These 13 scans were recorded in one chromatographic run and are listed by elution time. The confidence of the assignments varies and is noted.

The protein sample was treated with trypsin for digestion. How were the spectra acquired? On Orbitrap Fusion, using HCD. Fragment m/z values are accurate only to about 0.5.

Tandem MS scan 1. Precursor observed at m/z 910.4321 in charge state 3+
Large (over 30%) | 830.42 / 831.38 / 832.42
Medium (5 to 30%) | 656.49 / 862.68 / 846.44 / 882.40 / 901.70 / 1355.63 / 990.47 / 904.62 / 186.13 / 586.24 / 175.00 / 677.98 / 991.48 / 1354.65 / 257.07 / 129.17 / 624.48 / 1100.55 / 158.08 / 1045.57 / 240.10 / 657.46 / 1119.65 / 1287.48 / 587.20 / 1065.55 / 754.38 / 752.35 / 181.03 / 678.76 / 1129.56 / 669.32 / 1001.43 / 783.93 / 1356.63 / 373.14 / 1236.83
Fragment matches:
| m/z | ion |
|---|---|
| 586.24 | y6 |
| 830.42 | y8 +DQ[+0.9840] |
| 1355.63 | y14 |
| 1065.55 | y22++ |
| 1129.56 | y23++ +Q |
| 257.07 | b3 +NAA |
| 669.32 | y14-H2O++ |
| 240.10 | b3-NH3 |
| 158.08 | a2 |
| 129.17 | b3++ or y1-H2O |
| 186.13 | b2 or y2-H2O |
| 904.62 | parent-H2O+++ |
| 587.20 | y6 isotope |
| 831.38 | y8 isotope |
ID: NAASQQDAVTEGAMPAATGKDQ[+0.9840]PPSTGK (55%) / NAASQQDAVTEGAMPAATGKDQPPSTGK via the M+1 peak (25%)

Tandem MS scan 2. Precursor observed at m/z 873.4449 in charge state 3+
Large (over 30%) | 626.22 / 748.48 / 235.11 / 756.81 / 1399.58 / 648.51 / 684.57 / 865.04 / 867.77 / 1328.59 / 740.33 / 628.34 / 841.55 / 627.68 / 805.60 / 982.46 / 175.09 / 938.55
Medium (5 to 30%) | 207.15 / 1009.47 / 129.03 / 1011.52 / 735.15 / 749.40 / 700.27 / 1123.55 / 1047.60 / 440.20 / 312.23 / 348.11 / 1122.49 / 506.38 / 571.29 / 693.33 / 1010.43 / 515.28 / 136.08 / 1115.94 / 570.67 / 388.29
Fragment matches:
| m/z | ion |
|---|---|
| 388.29 | y4 |
| 1009.47 | y10 |
| 626.22 | y12++ +QL |
| 1011.52 | b8 |
| 506.38 | b8++ |
| 570.67 | b9++ +E |
| 628.34 | b10++ +N[+0.9840] |
| 684.57 | b11++ +L |
| 805.60 | b13++ +QL |
| 1047.60 | b18++ |
| 1115.94 | b19++ +H |
| 1123.55 | b9-NH3 |
| 938.55 | b16-H2O++ |
| 129.03 | y1-H2O or b2++ |
| 1122.49 | y11 or b9-H2O |
| 867.77 | parent-H2O+++ |
| 1010.43 | y10 isotope |
ID: VRNNEFNHEN[+0.9840]LQLGINEAHALGK (20%) / VRNNEFNHENLQ[+0.9840]LGINEAHALGK (20%) / VRNNEFNHENLQLGIN[+0.9840]EAHALGK (15%) / VRNNEFNHENLQLGINEAHALGK via the M+1 peak (15%)

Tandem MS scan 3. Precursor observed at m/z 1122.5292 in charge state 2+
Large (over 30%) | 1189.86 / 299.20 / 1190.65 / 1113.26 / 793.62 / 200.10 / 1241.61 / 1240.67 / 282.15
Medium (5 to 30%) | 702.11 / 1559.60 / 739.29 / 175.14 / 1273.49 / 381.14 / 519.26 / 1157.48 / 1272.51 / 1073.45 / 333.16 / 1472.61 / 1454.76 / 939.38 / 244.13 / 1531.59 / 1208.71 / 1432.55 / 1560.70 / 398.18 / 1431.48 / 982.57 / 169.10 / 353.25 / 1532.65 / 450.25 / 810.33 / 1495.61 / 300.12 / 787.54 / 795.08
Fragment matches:
| m/z | ion |
|---|---|
| 175.14 | y1 +R |
| 333.16 | y3 +GT |
| 519.26 | y5 +SV |
| 739.29 | y7 +GY |
| 810.33 | y8 +A |
| 939.38 | y9 +E |
| 1157.48 | y11 +AM[+15.9949] |
| 1272.51 | y12 +D |
| 1472.61 | y14 +SL |
| 1559.60 | y15 +S |
| 200.10 | b2 +QA |
| 299.20 | b3 +V |
| 398.18 | b4 +V |
| 282.15 | b3-NH3 |
| 381.14 | b4-NH3 |
| 1113.26 | parent-H2O++ |
| 1560.70 | y15 isotope |
ID: QAVVSAQ[+0.9840]SSLDAM[+15.9949]EAGYSVGTR (55%) / QAVVSAQSSLDAM[+15.9949]EAGYSVGTR via the M+1 peak (40%)

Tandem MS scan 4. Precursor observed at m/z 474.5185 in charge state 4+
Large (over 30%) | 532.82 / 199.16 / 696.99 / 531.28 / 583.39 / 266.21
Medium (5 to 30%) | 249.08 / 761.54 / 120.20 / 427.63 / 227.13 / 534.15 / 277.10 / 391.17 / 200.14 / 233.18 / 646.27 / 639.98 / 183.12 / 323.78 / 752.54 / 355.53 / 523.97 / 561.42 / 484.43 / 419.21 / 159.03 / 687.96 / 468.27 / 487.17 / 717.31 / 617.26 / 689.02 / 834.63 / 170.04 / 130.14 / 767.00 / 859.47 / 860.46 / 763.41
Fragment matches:
| m/z | ion |
|---|---|
| 531.28 | y4 |
| 266.21 | y4++ |
| 646.27 | y5 +N[+0.9840] |
| 323.78 | y5++ |
| 717.31 | y6 +A |
| 484.43 | y8++ +LH |
| 532.82 | y9++ +P |
| 355.53 | y9+++ |
| 583.39 | y10++ +T |
| 639.98 | y11++ +L |
| 696.99 | y12++ +N |
| 761.54 | y13++ +E |
| 227.13 | b2 +IL |
| 617.26 | b5 +FEN |
| 523.97 | y9-H2O++ |
| 687.96 | y12-H2O++ |
| 752.54 | y13-H2O++ |
| 199.16 | a2 |
| 120.20 | Imm-F |
ID: ILFENLTPLHAN[+0.9840]SRLR (90%)

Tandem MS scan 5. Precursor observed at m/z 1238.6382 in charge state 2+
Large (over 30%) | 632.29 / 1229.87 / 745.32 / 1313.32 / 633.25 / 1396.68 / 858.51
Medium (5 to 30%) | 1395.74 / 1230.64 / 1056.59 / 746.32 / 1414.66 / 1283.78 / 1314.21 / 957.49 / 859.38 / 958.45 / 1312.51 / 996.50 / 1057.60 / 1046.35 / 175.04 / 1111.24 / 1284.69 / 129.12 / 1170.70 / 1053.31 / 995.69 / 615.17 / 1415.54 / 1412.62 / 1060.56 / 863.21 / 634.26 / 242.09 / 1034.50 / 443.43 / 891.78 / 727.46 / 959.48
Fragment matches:
| m/z | ion |
|---|---|
| 175.04 | y1 +R |
| 632.29 | y6 |
| 745.32 | y7 +L |
| 858.51 | y8 +I |
| 957.49 | y9 +V |
| 1056.59 | y10 +V |
| 1283.78 | y12 +NI |
| 995.69 | y18++ |
| 1053.31 | y19++ +D |
| 242.09 | b2 +LQ |
| 615.17 | b5 +EDE |
| 727.46 | y7-H2O |
| 1046.35 | b9-H2O |
| 633.25 | y6 isotope |
| 746.32 | y7 isotope |
| 859.38 | y8 isotope |
| 1057.60 | y10 isotope |
| 1284.69 | y12 isotope |
ID: LQEDESFTNKNIVVILPSSGER via the M+1 peak (40%) / LQEDESFTNKN[+0.9840]IVVILPSSGER (10%)

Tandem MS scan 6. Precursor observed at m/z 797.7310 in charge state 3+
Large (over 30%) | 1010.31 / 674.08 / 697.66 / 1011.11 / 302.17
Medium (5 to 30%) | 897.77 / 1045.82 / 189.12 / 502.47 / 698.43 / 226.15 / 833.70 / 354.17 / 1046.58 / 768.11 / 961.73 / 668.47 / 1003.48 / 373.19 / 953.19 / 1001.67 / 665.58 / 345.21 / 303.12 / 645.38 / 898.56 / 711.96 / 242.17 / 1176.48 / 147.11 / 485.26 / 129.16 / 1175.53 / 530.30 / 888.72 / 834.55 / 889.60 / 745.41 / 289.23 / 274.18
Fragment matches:
| m/z | ion |
|---|---|
| 147.11 | y1 +K |
| 289.23 | y3 +AA |
| 530.30 | y5 +IQ |
| 645.38 | y6 +D |
| 1003.48 | y9 +SRN[+0.9840] |
| 502.47 | y9++ |
| 1175.53 | y11 +GD |
| 768.11 | y14++ +LFV |
| 833.70 | y15++ +M |
| 897.77 | y16++ +Q |
| 961.73 | y17++ +Q |
| 1010.31 | y18++ +P |
| 674.08 | y18+++ |
| 1045.82 | y19++ +A |
| 697.66 | y19+++ |
| 189.12 | b2 +MG |
| 302.17 | b3 +I |
| 373.19 | b4 +A |
| 129.16 | y1-H2O |
| 274.18 | a3 |
| 345.21 | a4 |
ID: MGIAPQQMLFVGDSRN[+0.9840]DIQAAK (95%)

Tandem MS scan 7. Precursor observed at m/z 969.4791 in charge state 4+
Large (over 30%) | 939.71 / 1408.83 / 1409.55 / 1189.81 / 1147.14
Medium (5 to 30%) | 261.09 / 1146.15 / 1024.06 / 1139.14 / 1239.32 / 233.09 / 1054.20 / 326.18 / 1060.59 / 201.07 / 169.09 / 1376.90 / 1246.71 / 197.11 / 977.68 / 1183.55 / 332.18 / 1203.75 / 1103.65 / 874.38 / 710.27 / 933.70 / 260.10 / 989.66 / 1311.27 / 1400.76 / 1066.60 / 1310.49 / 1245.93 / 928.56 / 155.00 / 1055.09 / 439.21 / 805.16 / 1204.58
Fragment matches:
| m/z | ion |
|---|---|
| 260.10 | y2 +LK |
| 989.66 | y18++ |
| 1054.20 | y19++ +E |
| 1103.65 | y20++ +V |
| 1139.14 | y21++ +A |
| 1189.81 | y22++ +T |
| 1245.93 | y23++ +I |
| 1310.49 | y24++ +E |
| 1408.83 | y26++ +PV |
| 939.71 | y26+++ |
| 1024.06 | y29+++ +GPV |
| 1066.60 | y30+++ +Q |
| 261.09 | b2 +FL |
| 332.18 | b3 +A |
| 233.09 | a2 |
| 874.38 | y24+++ or y16++ |
ID: FLAETDQGPVPVEITAVEDDHVVVDGNHM[+15.9949]LAGQNLK via the M+1 peak (85%)

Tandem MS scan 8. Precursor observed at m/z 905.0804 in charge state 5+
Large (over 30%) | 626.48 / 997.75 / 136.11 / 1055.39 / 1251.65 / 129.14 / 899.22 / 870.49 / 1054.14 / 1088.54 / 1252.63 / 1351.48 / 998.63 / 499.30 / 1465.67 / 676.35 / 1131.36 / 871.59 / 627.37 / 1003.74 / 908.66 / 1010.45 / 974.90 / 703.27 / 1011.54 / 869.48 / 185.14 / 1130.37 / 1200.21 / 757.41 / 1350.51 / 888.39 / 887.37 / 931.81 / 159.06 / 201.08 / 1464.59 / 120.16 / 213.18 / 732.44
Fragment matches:
| m/z | ion |
|---|---|
| 499.30 | y4 |
| 1055.39 | y9 |
| 1251.65 | y11 +PV |
| 626.48 | y11++ |
| 870.49 | b22+++ |
| 1003.74 | b26+++ |
| 869.48 | y7 or b8 |
| 120.16 | Imm-F |
| 136.11 | Imm-Y |
| 1252.63 | y11 isotope |
ID: LLRGLDSNKDQSYFLYTLSHEQIAQSLFPVGELEKPQVR via the M+2 peak (80%) / LLRGLDSN[+0.9840]KDQSYFLYTLSHEQIAQSLFPVGELEKPQVR via the M+1 peak (10%)

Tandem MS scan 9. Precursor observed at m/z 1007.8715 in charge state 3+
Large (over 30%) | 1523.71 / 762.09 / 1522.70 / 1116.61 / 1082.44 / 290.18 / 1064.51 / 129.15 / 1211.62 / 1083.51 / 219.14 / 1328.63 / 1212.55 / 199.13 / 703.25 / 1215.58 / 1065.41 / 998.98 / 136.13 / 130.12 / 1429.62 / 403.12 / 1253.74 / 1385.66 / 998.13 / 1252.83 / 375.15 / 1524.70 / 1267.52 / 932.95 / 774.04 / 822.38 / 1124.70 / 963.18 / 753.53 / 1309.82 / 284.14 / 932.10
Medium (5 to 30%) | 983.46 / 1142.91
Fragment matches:
| m/z | ion |
|---|---|
| 1064.51 | y10 |
| 1211.62 | y11 +F |
| 1522.70 | y14 +PTL |
| 762.09 | y14++ |
| 1124.70 | y21++ |
| 1309.82 | y24++ +LQE |
| 219.14 | b2 +FA |
| 290.18 | b3 +A |
| 403.12 | b4 +L |
| 1142.91 | b11 |
| 1385.66 | b13 +QD |
| 129.15 | y1-H2O |
| 1065.41 | y10 isotope |
| 1212.55 | y11 isotope |
ID: FAALLQEGAIKQDIPTLFTDSTEAEAIK via the M+1 peak (90%)

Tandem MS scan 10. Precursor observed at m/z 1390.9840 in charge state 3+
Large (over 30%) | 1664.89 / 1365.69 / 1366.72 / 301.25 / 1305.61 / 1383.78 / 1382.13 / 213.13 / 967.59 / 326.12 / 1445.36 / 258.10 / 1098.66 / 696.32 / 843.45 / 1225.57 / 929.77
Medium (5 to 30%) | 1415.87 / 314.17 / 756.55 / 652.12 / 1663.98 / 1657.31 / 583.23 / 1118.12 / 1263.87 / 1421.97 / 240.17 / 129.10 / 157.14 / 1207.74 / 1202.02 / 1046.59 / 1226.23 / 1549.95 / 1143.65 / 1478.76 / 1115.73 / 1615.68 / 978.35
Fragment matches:
| m/z | ion |
|---|---|
| 652.12 | y6 |
| 967.59 | y9 +SID |
| 1365.69 | y12 +PWD |
| 1478.76 | y13 +L |
| 1549.95 | y14 +A |
| 1663.98 | y15 +N |
| 1615.68 | y29++ |
| 157.14 | b2 +GV |
| 258.10 | b3 +T |
| 583.23 | b6 +PDI |
| 696.32 | b7 +I |
| 843.45 | b8 +M[+15.9949] |
| 1098.66 | b11 +PTG |
| 240.17 | b3-H2O |
| 129.10 | a2 or y1-H2O |
| 1366.72 | y12 isotope |
ID: GVTPDIIM[+15.9949]PTGNEETETGEKFEDNALPWDSIDAATYVK via the M+1 peak (70%) / GVTPDIIM[+15.9949]PTGN[+0.9840]EETETGEKFEDNALPWDSIDAATYVK (10%)

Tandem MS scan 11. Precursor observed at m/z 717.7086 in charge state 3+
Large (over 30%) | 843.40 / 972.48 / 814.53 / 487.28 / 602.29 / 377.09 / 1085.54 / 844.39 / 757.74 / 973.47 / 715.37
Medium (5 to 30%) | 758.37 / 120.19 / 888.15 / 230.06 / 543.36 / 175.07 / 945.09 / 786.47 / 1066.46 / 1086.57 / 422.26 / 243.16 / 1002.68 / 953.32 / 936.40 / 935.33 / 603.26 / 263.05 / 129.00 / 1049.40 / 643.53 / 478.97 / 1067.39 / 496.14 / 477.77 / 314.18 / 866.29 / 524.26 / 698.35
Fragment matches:
| m/z | ion |
|---|---|
| 175.07 | y1 +R |
| 487.28 | y4 +ALK |
| 602.29 | y5 +D |
| 715.37 | y6 +I |
| 786.47 | y7 +A |
| 843.40 | y8 +G |
| 422.26 | y8++ |
| 972.48 | y9 +E |
| 1085.54 | y10 +L |
| 643.53 | y12++ +SL |
| 757.74 | y14++ +ND |
| 814.53 | y15++ +I |
| 888.15 | y16++ +F |
| 945.09 | y17++ +N |
| 1002.68 | y18++ +N[+0.9840] |
| 263.05 | b2 +FN[+0.9840] |
| 377.09 | b3 +N |
| 524.26 | b4 +F |
| 866.29 | b7 +IND |
| 953.32 | b8 +S |
| 1066.46 | b9 +L |
| 698.35 | y6-NH3 |
| 935.33 | b8-H2O |
| 1049.40 | b9-NH3 |
| 496.14 | a4 |
| 543.36 | y10++ or y15+++ |
| 603.26 | y5 isotope |
| 844.39 | y8 isotope |
| 973.47 | y9 isotope |
| 1067.39 | b9 isotope |
| 1086.57 | y10 isotope |
ID: FN[+0.9840]NFINDSLLEGAIDALKR (95%)

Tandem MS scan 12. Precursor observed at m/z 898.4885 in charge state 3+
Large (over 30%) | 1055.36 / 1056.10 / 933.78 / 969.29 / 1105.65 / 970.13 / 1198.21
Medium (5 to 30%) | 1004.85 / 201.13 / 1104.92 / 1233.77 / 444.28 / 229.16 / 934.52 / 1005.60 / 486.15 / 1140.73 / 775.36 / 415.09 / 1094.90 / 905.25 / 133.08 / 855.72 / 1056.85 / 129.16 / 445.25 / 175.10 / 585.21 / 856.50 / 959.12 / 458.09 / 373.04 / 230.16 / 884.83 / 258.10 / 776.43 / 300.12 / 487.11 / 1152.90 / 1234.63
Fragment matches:
| m/z | ion |
|---|---|
| 175.10 | y1 +R |
| 444.28 | y4 +GVL |
| 1152.90 | y10 |
| 855.72 | y15++ |
| 905.25 | y16++ +V |
| 933.78 | y17++ +G |
| 969.29 | y18++ +A |
| 1004.85 | y19++ +A |
| 1055.36 | y20++ +T |
| 1104.92 | y21++ +V |
| 229.16 | b2 +DI |
| 300.12 | b3 +A |
| 415.09 | b4 +D |
| 486.15 | b5 +A |
| 585.21 | b6 +V |
| 1005.60 | y9-H2O |
| 201.13 | a2 |
| 445.25 | y4 isotope |
| 487.11 | b5 isotope |
ID: DIADAVTAAGVEVAK[+43.0058]SEVRLPNGVLR (70%)

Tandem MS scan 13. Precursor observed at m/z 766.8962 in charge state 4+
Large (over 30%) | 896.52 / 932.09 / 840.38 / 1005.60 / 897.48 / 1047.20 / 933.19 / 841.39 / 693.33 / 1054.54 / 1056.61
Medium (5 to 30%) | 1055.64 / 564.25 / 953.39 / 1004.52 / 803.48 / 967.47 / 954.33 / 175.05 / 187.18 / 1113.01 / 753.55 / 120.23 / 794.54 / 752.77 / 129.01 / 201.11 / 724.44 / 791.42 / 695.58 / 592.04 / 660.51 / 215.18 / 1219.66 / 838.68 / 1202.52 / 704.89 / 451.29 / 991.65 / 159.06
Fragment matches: none
ID: none found